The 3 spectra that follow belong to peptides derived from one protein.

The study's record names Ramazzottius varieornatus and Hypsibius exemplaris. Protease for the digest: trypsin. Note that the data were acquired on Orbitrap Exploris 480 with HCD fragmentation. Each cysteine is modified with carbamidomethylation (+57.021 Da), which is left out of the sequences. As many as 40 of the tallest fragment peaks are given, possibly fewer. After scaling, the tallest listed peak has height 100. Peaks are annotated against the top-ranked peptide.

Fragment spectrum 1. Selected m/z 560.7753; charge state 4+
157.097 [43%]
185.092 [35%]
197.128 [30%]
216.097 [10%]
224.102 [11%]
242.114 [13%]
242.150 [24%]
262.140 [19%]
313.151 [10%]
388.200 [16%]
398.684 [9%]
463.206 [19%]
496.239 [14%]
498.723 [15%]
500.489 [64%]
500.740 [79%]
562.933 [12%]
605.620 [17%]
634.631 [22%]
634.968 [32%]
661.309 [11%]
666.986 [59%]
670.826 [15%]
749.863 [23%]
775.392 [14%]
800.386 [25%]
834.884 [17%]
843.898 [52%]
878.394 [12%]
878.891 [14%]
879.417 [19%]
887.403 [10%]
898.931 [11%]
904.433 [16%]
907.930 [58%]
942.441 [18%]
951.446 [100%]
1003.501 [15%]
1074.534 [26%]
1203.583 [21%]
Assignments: 262.140 y2 +DK, 775.392 y6, 388.200 y6^2+, 904.433 y7 +E, 1003.501 y8 +V, 1074.534 y9 +A, 1203.583 y10 +E, 670.826 y11^2+ +H, 749.863 y13^2+ +GT, 800.386 y14^2+ +T, 843.898 y15^2+ +S, 562.933 y15^3+, 879.417 y16^2+ +A, 907.930 y17^2+ +G, 605.620 y17^3+, 951.446 y18^2+ +S, 634.631 y18^3+, 666.986 y19^3+ +P, 500.489 y19^4+, 242.150 b3 +AAV, 887.403 y7-NH3, 834.884 y15-H2O^2+, 898.931 y17-H2O^2+, 942.441 y18-H2O^2+, 157.097 internal-PS-CO, 185.092 internal-PS, 197.128 internal-VP, 216.097 internal-SGA, 224.102 internal-PSG-H2O, 242.114 internal-PSG, 313.151 internal-PSGA, 500.740 y19^4+ 13C, 634.968 y18^3+ 13C
Candidate sequences:
1. AAVPSGASTGTHEAVELRDEDK | 99%

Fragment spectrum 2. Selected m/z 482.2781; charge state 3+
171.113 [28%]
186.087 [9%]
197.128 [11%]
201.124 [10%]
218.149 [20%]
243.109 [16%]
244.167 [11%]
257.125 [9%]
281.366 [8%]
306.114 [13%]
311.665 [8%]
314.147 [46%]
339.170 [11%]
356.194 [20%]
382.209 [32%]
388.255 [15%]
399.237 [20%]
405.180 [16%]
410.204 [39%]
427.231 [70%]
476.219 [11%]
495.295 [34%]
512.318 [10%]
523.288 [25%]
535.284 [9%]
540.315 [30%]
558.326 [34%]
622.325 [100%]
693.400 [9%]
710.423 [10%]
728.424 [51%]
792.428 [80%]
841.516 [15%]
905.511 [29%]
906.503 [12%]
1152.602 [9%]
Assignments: 218.149 y2 +AK, 388.255 y4 +AV, 535.284 y5 +M(ox), 622.325 y6 +S, 311.665 y6^2+, 792.428 y8 +GI, 905.511 y9 +L, 171.113 b2 +LG, 356.194 b4 +AN, 427.231 b5 +A, 540.315 b6 +I, 710.423 b8 +LG, 201.124 y2-NH3, 558.326 y6-CH4SO, 841.516 y9-CH4SO, 339.170 b4-NH3, 410.204 b5-NH3, 523.288 b6-NH3, 693.400 b8-NH3, 399.237 a5, 512.318 a6, 186.087 internal-AN, 243.109 internal-GAN, 257.125 internal-ANA, 306.114 internal-SM(ox)A, 314.147 internal-GANA, 405.180 internal-GISM(ox)
Candidate sequences:
1. LGANAILGISM(ox)AVAK | 99%

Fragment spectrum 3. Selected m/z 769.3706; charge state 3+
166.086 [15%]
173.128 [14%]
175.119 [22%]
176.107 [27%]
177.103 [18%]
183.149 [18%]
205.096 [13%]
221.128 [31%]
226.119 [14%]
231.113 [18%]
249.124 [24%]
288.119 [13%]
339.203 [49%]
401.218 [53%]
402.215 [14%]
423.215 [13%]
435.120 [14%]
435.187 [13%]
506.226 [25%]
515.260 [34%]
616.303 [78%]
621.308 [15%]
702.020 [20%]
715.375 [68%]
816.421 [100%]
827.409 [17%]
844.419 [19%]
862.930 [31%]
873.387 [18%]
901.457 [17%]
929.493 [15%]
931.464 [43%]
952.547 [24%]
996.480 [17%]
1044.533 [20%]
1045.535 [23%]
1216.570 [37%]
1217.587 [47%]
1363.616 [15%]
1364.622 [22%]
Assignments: 175.119 y1 +R, 401.218 y3 +PE, 515.260 y4 +N, 616.303 y5 +T, 715.375 y6 +V, 816.421 y7 +T, 929.493 y8 +L, 1044.533 y9 +D, 1216.570 y11 +GD, 1363.616 y12 +M(ox), 249.124 b2 +FT, 435.187 b4 +AD, 506.226 b5 +A, 844.419 b8 +PIQ, 231.113 b2-H2O, 221.128 a2, 288.119 internal-TAD, 339.203 internal-PIQ, 435.120 internal-M(ox)GDD, 1045.535 y9 13C, 1364.622 y12 13C
Candidate sequences:
1. FTADAPIQVM(ox)GDDLTVTNPER | 99%

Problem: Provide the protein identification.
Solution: Enolase (RvY_19000-1, A0A1D1WAD3, Ramazzottius varieornatus).

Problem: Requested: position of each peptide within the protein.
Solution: AAVPSGASTGTHEAVELRDEDK (33-54), LGANAILGISMAVAK (106-120), FTADAPIQVMGDDLTVTNPER (310-330).

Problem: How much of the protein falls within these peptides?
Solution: They account for 58 of the protein's 435 residues (13%).